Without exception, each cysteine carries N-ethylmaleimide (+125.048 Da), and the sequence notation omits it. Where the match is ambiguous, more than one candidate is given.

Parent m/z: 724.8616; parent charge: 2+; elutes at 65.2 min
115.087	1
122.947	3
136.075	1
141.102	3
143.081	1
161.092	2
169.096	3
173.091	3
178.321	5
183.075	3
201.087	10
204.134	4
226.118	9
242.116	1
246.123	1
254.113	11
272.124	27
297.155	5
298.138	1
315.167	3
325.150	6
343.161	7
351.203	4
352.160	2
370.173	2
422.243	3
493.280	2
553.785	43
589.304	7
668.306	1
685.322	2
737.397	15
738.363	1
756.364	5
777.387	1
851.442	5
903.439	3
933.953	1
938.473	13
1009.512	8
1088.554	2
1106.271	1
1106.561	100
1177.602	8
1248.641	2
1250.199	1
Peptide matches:
1. EAAAPASNPFAAFGK, 99%
Formula: C66H97N17O20; Calculated monoisotopic mass: 1447.7096 Da; Precursor error: -0.6 ppm; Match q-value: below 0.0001; Protein: Uncharacterized protein (FGENESH: predicted gene_5.73, A0A0K3CDJ5); Position in protein: 987-1001; Species: Rhodotorula toruloides; Residues the ladder does not order: E1-A2, P9-F10, G14-K15
Fragment matches:
- int(AA-CO), 115.087
- int(AP-CO), 141.102
- int(AA), 143.081
- int(AP), 169.096
- a2, 173.091
- b2-H2O, 183.075
- b2, 201.087
- y2, 204.134
- b3-H2O, 254.113
- b3, 272.124
- a4, 315.167
- b4-H2O, 325.150
- b4, 343.161
- y3, 351.203
- int(PASN), 370.173
- y4, 422.243
- y5, 493.280
- y11^2, 553.785
- y12^2, 589.304
- y7, 737.397
- y8, 851.442
- y9, 938.473
- y10, 1009.512
- y11-H2O, 1088.554
- y11, 1106.561
- y12, 1177.602
- y13, 1248.641

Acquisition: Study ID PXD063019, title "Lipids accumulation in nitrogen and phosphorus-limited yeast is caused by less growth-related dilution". The study's record names Yarrowia lipolytica and Rhodotorula toruloides. Recorded for this sample: strain: IFO0880; material: cells; method: label-free data-dependent acquisition, Orbitrap Fusion Lumos. The peptides come from proteins digested with trypsin. The peptide ions were fragmented by HCD.